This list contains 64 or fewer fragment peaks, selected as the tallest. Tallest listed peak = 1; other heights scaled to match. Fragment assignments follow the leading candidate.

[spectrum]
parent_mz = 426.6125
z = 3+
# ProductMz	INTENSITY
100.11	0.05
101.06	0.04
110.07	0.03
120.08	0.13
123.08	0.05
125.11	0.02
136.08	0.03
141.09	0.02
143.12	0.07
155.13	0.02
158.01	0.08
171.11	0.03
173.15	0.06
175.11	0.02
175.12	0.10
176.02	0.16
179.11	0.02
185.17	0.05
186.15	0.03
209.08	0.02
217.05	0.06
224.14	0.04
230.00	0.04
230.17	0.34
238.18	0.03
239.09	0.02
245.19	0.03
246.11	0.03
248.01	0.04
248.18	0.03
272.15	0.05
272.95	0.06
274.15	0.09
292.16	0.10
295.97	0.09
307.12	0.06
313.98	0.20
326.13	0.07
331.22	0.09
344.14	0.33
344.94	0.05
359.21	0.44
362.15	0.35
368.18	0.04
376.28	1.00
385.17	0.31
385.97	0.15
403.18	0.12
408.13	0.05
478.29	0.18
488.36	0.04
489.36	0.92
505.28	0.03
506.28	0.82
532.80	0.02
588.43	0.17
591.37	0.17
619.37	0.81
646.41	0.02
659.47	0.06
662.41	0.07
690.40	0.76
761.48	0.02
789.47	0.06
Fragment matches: y1 +K[TMT6plex] 376.28 | y2 +L 489.36 | y2++ 245.19 | y3 +V 588.43 | y4 +A 659.47 | b1 +[TMT6plex]-E 359.21 | b2 +F 506.28 | b3 +L 619.37 | b4 +A 690.40 | b5 +V 789.47 | a1 331.22 | a2 478.29 | a3 591.37 | a4 662.41 | a5 761.48 | internal-AV-CO 143.12 | internal-AV 171.11 | immonium F 120.08 | cleaved tag 230.17
Top candidate: [TMT6plex]-EFLAVLK[TMT6plex] (prob. 99%)
Theoretical neutral mass: 1276.8161 Da
Matched intensity: 65%
Bond coverage: 6 of 6
Protein match: Probable extra-cytoplasmic solute receptor (H16_A0592, Q0KE31)
Residues: 139-145
Order not shown by the fragments: none

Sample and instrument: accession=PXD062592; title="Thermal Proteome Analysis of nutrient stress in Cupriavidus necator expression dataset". The sample analysed here came from Cupriavidus necator H16. Cells lysed in urea or heated over a 30–100 °C gradient then lysed; tryptic digestion, TMT-10plex labelling for thermal profiling; nano-LC C18, 300 min gradient; Q Exactive positive mode, top-12 DDA HCD; MaxQuant search. The sample: strain: H16; material: cells. Proteins were cut into peptides with trypsin. Mass spectrometer: Q Exactive. These are deconvoluted peaks, so an ion of higher charge, the precursor included, can appear at its 1+ m/z.